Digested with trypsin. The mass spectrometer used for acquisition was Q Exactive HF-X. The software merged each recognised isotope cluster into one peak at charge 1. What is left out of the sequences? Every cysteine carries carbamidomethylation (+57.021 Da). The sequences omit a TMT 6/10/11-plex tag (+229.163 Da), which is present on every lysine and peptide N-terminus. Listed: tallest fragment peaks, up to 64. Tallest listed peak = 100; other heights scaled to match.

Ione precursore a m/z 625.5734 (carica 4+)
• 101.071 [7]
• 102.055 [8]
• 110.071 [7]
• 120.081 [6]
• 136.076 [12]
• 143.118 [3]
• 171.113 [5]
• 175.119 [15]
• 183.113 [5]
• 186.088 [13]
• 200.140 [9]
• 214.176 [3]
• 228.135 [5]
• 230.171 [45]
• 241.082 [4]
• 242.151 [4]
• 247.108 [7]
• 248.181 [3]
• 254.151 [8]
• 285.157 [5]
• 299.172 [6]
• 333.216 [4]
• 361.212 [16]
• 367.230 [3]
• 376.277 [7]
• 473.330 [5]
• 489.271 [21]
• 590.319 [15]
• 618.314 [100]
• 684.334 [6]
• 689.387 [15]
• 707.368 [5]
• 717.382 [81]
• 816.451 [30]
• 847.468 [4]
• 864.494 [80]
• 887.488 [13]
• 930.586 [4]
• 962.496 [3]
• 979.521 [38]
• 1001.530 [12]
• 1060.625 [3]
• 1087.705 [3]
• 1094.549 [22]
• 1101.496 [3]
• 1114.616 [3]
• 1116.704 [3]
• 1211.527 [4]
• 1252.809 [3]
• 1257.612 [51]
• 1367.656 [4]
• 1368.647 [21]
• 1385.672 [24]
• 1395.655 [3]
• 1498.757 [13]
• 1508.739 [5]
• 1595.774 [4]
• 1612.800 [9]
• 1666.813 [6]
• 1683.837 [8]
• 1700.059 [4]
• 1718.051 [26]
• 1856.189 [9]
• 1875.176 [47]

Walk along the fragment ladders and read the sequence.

Precursor m/z = 625.5734, charge = 4+, neutral mass = 2498.264 Da.

y ions: C-terminus first, starting mass water plus a proton (19.018):
y1 175.119: +156.101 = R
y 864.494: +689.375 = a stretch of undetermined residues
y 979.521: +115.027 = D
y 1094.549: +115.028 = D
y 1257.612: +163.063 = Y
y 1385.672: +128.060 = Q
y 1498.757: +113.085 = L/I
y 1612.800: +114.043 = N
y 1683.837: +71.037 = A
The gap from the last y ion to the whole peptide (MH+) is 815.43, which corresponds to a stretch of undetermined residues

Here is the b series, read from the N-terminus and starting from a proton (1.007):
b1 361.212: +360.205 = M with the terminal +229.16
b2 489.271: +128.059 = Q
b3 618.314: +129.043 = E
b4 717.382: +99.068 = V
b5 816.451: +99.069 = V
b6 887.488: +71.037 = A
b7 1001.530: +114.042 = N
b8 1114.616: +113.086 = L/I

These singly charged ions give only part of the sequence: MQEVVANLQYDD<gap 689.375>R. Any L could be I.

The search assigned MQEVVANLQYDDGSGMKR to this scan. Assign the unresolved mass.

Gap 689.375 -> GSGMK(tmt) (689.373)
The peptide's calculated mass is 2498.266 Da.

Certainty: 99%
Fragment ions:
  101.071 imm. Q
  102.055 imm. E
  136.076 imm. Y
  143.118 int(VA-CO)
  171.113 int(VA)
  175.119 y1
  186.088 int(AN)
  200.140 int(NL-CO)
  228.135 int(NL)
  230.171 cleaved tag
  242.151 int(LQ)
  285.157 int(VAN)
  299.172 int(ANL)
  333.216 a1
  361.212 b1
  489.271 b2
  590.319 a3
  618.314 b3
  684.334 y10-H2O 2+
  689.387 a4
  717.382 b4
  816.451 b5
  847.468 y6-NH3
  864.494 y6
  887.488 b6
  962.496 y7-NH3
  979.521 y7
  1001.530 b7
  1094.549 y8
  1114.616 b8
  1257.612 y9
  1367.656 y10-H2O
  1368.647 y10-NH3
  1385.672 y10
  1498.757 y11
  1595.774 y12-NH3
  1612.800 y12
  1666.813 y13-NH3
  1683.837 y13